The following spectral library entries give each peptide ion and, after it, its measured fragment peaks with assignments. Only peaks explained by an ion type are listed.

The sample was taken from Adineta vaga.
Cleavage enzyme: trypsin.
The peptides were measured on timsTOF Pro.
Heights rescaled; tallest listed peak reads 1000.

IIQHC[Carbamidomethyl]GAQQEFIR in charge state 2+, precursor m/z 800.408
355.236, 123 b3;
426.158, 64 internal QHC[Carbamidomethyl];
435.269, 89 y3;
464.302, 228 a4;
492.292, 290 b4;
554.770, 45 y9^2+;
564.314, 91 y4;
623.297, 674 y10^2+;
623.796, 825 y10^2+ iso1;
652.324, 652 b5;
678.323, 294 y11-18^2+;
678.815, 996 y11-17^2+;
687.322, 919 y11^2+;
692.371, 228 y5;
709.354, 126 b6;
735.346, 41 y12-17^2+;
743.869, 300 y12^2+;
780.385, 203 b7;
791.898, 383 prec-17^2+;
820.435, 173 y6;
891.465, 199 y7;
908.443, 87 b8;
948.495, 1000 y8;
1090.522, 41 y9-18;
1091.489, 45 y9-17;
1108.520, 781 y9;
1165.542, 48 b10;
1228.539, 44 y10-17;
1245.583, 368 y10;
1373.639, 147 y11
Estimated probability: 99%

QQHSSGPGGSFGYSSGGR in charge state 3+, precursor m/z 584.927
313.647, 17 y6^2+;
390.178, 35 b8^2+;
394.190, 16 b3;
406.687, 19 y8-18^2+;
409.681, 61 b9-18^2+;
415.696, 38 y8^2+;
440.193, 37 internal QHSS;
445.216, 19 y5-18;
446.199, 30 y5-17;
453.196, 133 b10-18^2+;
462.205, 34 b10^2+;
463.225, 450 y5;
526.729, 23 b11-18^2+;
527.231, 35 b11-17^2+;
550.235, 20 b5-18;
555.243, 24 b12-18^2+;
564.247, 63 b12^2+;
564.753, 89 y12^2+;
568.251, 17 b5;
579.255, 34 prec-17^3+;
593.274, 21 y13^2+;
607.263, 52 b6-18;
608.247, 89 b6-17;
625.271, 151 b6;
626.292, 289 y6;
683.309, 1000 y7;
762.325, 44 b8-17;
779.341, 53 b8;
808.370, 22 a9;
818.359, 45 b9-18;
819.348, 30 b9-17;
830.379, 156 y8;
836.367, 119 b9;
905.389, 95 b10-18;
906.375, 58 b10-17;
917.421, 26 y9;
923.399, 132 b10;
1031.460, 59 y11;
1053.450, 20 b11-17;
1111.463, 28 y12-17;
1127.480, 42 b12;
1128.502, 45 y12
Estimated probability: 99%

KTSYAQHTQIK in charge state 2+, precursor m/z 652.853
230.149, 59 b2;
317.182, 44 b3;
337.162, 38 internal AQH;
370.246, 49 y3-18;
371.230, 151 y3-17;
388.258, 144 y3;
423.188, 50 internal TSYA;
450.221, 92 b8-18^2+;
450.716, 54 b8-17^2+;
452.252, 83 a4;
459.229, 111 b8^2+;
480.253, 50 b4;
489.304, 337 y4;
494.767, 40 y8^2+;
495.267, 44 y8^2+ iso1;
514.252, 197 b9-18^2+;
523.260, 561 b9^2+;
529.275, 42 y9-18^2+;
533.274, 81 b5-18;
538.283, 233 y9^2+;
551.285, 166 b5;
570.794, 94 b10-18^2+;
571.287, 55 b10-17^2+;
571.786, 57 b10-17^2+ iso1;
579.799, 508 b10^2+;
588.805, 497 y10^2+;
608.354, 37 y5-18;
609.331, 60 y5-17;
626.359, 559 y5;
643.847, 840 prec-18^2+;
644.346, 1000 prec-17^2+;
661.327, 99 b6-18;
662.316, 130 b6-17;
679.342, 254 b6;
736.411, 91 y6-18;
737.396, 109 y6-17;
754.422, 499 y6;
788.403, 81 a7;
816.389, 386 b7;
825.459, 505 y7;
899.444, 76 b8-18;
900.418, 62 b8-17;
988.524, 299 y8;
1045.511, 136 b9;
1057.548, 92 y9-18;
1075.557, 603 y9;
1141.573, 52 b10-17;
1158.589, 224 b10;
1176.601, 480 y10
Estimated probability: 99%

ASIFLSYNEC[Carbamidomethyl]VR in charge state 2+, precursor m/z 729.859
254.149, 58 b3-18;
272.162, 99 b3;
401.223, 53 b4-18;
419.227, 105 b4;
434.217, 63 y3;
532.316, 96 b5;
563.264, 93 y4;
585.272, 99 y9-18^2+;
594.285, 70 y9^2+;
660.279, 42 y5-17;
677.305, 248 y5;
840.370, 478 y6;
909.395, 52 y7-18;
927.400, 1000 y7;
1040.484, 456 y8;
1187.549, 171 y9;
1188.553, 251 y9 iso1
Estimated probability: 99%